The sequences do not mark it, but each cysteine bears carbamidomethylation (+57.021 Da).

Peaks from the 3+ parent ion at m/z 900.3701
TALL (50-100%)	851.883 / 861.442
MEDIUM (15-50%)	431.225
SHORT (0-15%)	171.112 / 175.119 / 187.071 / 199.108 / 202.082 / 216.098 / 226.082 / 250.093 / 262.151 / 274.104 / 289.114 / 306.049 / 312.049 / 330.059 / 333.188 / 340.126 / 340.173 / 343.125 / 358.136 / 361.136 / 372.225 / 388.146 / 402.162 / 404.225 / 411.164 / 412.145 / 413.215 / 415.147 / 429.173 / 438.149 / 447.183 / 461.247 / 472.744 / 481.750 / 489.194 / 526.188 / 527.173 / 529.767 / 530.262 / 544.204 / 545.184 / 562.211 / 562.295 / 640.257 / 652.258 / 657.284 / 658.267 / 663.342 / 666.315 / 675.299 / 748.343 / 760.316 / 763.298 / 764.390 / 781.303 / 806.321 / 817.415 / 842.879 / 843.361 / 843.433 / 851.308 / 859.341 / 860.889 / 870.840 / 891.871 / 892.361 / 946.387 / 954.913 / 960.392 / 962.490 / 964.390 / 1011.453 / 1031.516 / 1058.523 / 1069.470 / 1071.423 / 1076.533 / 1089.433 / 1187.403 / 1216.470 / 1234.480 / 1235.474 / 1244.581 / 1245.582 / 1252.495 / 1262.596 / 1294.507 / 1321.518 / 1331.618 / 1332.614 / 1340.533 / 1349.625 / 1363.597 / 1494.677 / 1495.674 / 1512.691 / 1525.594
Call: SNSSADIS(+79.97)DTEYSGENTPTTTGAASR
ID confidence: high, 85%
Competing matches: SNSSADISDT(+79.97)EYSGENTPTTTGAASR - very low, 15%
Precursor mass error: +0.2 ppm | Residues whose order the peaks leave open: S1-N2, S4-A5, S8-E11, G14-E15
Ions assigned under the best match:
| m/z | ion |
|---|---|
| 171.112 | TP-CO internal |
| 175.119 | y1+ |
| 187.071 | AD internal |
| 199.108 | TP internal |
| 202.082 | b2+ |
| 216.098 | NT internal |
| 262.151 | y2+ |
| 274.104 | SAD internal |
| 289.114 | b3+ |
| 333.188 | y3+ |
| 358.136 | b4-H2O+ |
| 361.136 | SSAD internal |
| 388.146 | SGEN internal |
| 402.162 | GENT internal |
| 404.225 | y4+ |
| 429.173 | b5-H2O+ |
| 431.225 | y9++ |
| 447.183 | b5+ |
| 461.247 | y5+ |
| 472.744 | y10-H2O++ |
| 481.750 | y10++ |
| 529.767 | y11-H2O++ |
| 530.262 | y11-NH3++ |
| 544.204 | b6-H2O+ |
| 545.184 | b6-NH3+ |
| 562.211 | b6+ |
| 562.295 | y6+ |
| 657.284 | b7-H2O+ |
| 658.267 | b7-NH3+ |
| 663.342 | y7+ |
| 666.315 | y14-H2O++ |
| 675.299 | b7+ |
| 748.343 | y15-NH3++ |
| 764.390 | y8+ |
| 843.433 | y9-H2O+ |
| 859.341 | b9-H3PO4+ |
| 861.442 | y9+ |
| 960.392 | b10-H3PO4+ |
| 962.490 | y10+ |
| 1058.523 | y11-H2O+ |
| 1076.533 | y11+ |
| 1089.433 | b11-H3PO4+ |
| 1187.403 | b11+ |
| 1244.581 | y13-H2O+ |
| 1252.495 | b12-H3PO4+ |
| 1262.596 | y13+ |
| 1331.618 | y14-H2O+ |
| 1332.614 | y14-NH3+ |
| 1349.625 | y14+ |
| 1494.677 | y15-H2O+ |
| 1495.674 | y15-NH3+ |
| 1512.691 | y15+ |
| 1525.594 | b15-H3PO4+ |

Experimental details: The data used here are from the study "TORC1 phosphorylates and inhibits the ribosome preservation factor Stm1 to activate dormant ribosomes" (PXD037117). Species in the dataset: Saccharomyces cerevisiae and Homo sapiens. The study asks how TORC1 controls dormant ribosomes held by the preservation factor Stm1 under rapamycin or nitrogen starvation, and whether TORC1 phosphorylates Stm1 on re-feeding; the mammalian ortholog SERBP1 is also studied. Sample conditions: extract: phosphopeptides (Fe(III)-IMAC enrichment). Acquired on Orbitrap Fusion Lumos.